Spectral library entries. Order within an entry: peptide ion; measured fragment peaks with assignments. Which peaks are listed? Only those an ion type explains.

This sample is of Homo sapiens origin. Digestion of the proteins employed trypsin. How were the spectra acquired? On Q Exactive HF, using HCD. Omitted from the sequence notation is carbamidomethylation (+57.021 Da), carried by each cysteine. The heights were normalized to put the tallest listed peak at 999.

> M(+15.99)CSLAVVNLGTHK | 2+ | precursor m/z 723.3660
110.072 : 369 H immonium | 129.102 : 537 y1-H2O | 130.086 : 200 y1-NH3 | 133.043 : 152 C(cam) immonium | 147.113 : 334 y1 |
173.129 : 105 int(SL-CO) | 183.113 : 91 int(SL-H2O) | 200.139 : 175 int(NL-CO) | 201.123 : 128 int(SL) | 228.134 : 120 int(NL) |
266.162 : 133 y2-H2O | 280.079 : 119 a2 | 284.172 : 284 y2 | 308.073 : 999 b2 | 377.094 : 271 b3-H2O |
385.219 : 120 y3 | 395.106 : 413 b3 | 442.242 : 281 y4 | 490.177 : 188 b4-H2O | 508.187 : 99 b4 |
555.325 : 158 y5 | 669.368 : 401 y6 | 768.437 : 633 y7 | 867.507 : 583 y8 | 920.533 : 110 y9-H2O |
938.542 : 837 y9 | 1051.627 : 322 y10 | 1138.657 : 435 y11
Est. probability: 99%

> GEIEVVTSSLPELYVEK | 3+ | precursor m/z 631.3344
136.076 : 246 Y immonium | 147.113 : 116 y1 | 159.076 : 150 a2 | 173.129 : 48 int(VT-CO) | 187.071 : 195 b2 |
199.108 : 107 int(PE-CO) | 201.123 : 184 int(VT) | 215.139 : 105 int(EI-CO) | 227.102 : 362 int(PE) | 229.118 : 90 int(EV) |
243.134 : 238 int(EI) | 258.144 : 132 y2-H2O | 276.155 : 94 y2 | 300.156 : 137 b3 | 340.186 : 276 int(LPE) |
342.200 : 98 int(IEV) | 375.223 : 144 y3 | 406.196 : 33 int(ELY) | 429.197 : 109 b4 | 439.236 : 235 y7 2+ |
503.248 : 229 int(PELY) | 528.267 : 133 b5 | 538.289 : 172 y4 | 602.317 : 134 int(PELYV) | 627.334 : 102 b6 |
651.372 : 228 y5 | 731.358 : 95 int(PELYVE) | 780.409 : 165 y6 | 859.456 : 34 y7-H2O | 877.466 : 999 y7 |
1164.614 : 39 y10
Est. probability: 99%

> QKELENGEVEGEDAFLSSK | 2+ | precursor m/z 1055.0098
147.113 : 48 y1 | 187.071 : 70 int(GE) | 234.146 : 129 y2 | 239.150 : 353 b2-H2O | 240.134 : 444 b2-NH3 |
321.176 : 500 y3 | 369.177 : 104 b3-NH3 | 371.232 : 67 int(KEL) | 386.205 : 243 b3 | 434.261 : 242 y4 |
581.330 : 296 y5 | 610.323 : 84 b5-H2O | 611.309 : 136 b5-NH3 | 652.373 : 261 y6 | 767.392 : 296 y7 |
953.454 : 496 y9 | 1046.003 : 326 parent-H2O 2+ | 1046.494 : 999 parent-NH3 2+ | 1082.508 : 318 y10 | 1181.574 : 315 y11 |
1367.645 : 289 y13 | 1481.688 : 232 y14 | 1482.695 : 242 y14 isotope | 1483.699 : 260 y14 2nd isotope | 1610.736 : 197 y15
Est. probability: 99%

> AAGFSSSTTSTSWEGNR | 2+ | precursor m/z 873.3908
120.081 : 583 F immonium | 143.081 : 190 b2 | 175.119 : 261 y1 | 200.103 : 479 b3 | 292.129 : 194 int(GFS) |
346.184 : 485 y3 | 475.228 : 235 y4 | 661.303 : 261 y5 | 748.331 : 543 y6 | 849.388 : 491 y7 |
936.416 : 872 y8 | 1037.466 : 837 y9 | 1138.512 : 805 y10 | 1225.545 : 873 y11 | 1312.579 : 842 y12 |
1381.593 : 179 y13-H2O | 1399.610 : 992 y13 | 1400.613 : 999 y13 isotope
Est. probability: 99%

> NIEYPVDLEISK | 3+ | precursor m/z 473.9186
102.056 : 196 E immonium | 129.102 : 516 y1-H2O | 130.087 : 106 y1-NH3 | 136.076 : 999 Y immonium | 147.113 : 275 y1 |
169.134 : 193 int(PV-CO) | 183.114 : 207 int(IS-H2O) | 197.129 : 115 int(PV) | 200.139 : 781 a2 | 201.124 : 837 int(IS) |
211.108 : 92 b2-NH3 | 216.135 : 210 y2-H2O | 228.134 : 901 b2 | 229.119 : 533 int(DL) | 234.144 : 809 y2 |
243.133 : 86 int(IE) | 312.156 : 220 int(PVD) | 340.154 : 62 b3-NH3 | 347.226 : 419 y3 | 357.177 : 982 b3 |
358.158 : 520 int(DLE) | 458.260 : 81 y4-H2O | 476.274 : 356 y4 | 520.241 : 384 b4 | 589.353 : 312 y5 |
704.381 : 729 y6
Est. probability: 99%

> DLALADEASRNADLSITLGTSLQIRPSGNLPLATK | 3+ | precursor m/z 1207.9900
248.160 : 199 y2 | 282.182 : 65 int(PLA) | 300.156 : 195 b3 | 319.198 : 216 y3 | 413.238 : 61 b4 |
529.334 : 376 y5 | 671.817 : 113 b13 2+ | 728.354 : 73 b7 | 762.870 : 94 b15-H2O 2+ | 771.875 : 49 b15 2+ |
877.008 : 70 y17 2+ | 878.937 : 70 b17 2+ | 879.441 : 87 b17 2+ isotope | 997.567 : 145 y10 | 1042.522 : 50 b10 |
1140.678 : 93 y22 2+ | 1153.669 : 102 y11 | 1169.646 : 51 y34 3+ | 1201.988 : 152 parent-H2O 3+ | 1202.316 : 425 parent-NH3 3+ |
1209.599 : 999 b12-H2O | 1227.597 : 75 b12 | 1266.750 : 66 y12 | 1313.203 : 169 b25 2+ | 1342.624 : 404 b13 |
1394.811 : 59 y13 | 1455.700 : 120 b14 | 1507.892 : 54 y14 | 1524.745 : 85 b15-H2O | 1542.732 : 90 b15 |
1547.313 : 346 b30 2+ | 1594.931 : 63 y15 | 1652.384 : 92 b32 2+ | 1652.882 : 203 y32-H2O 2+ | 1655.829 : 86 b16 |
1687.901 : 136 b33 2+ | 1688.399 : 336 y33-H2O 2+ | 1695.965 : 68 y16 | 1752.996 : 195 y17 | 1967.153 : 56 y19
Est. probability: 99%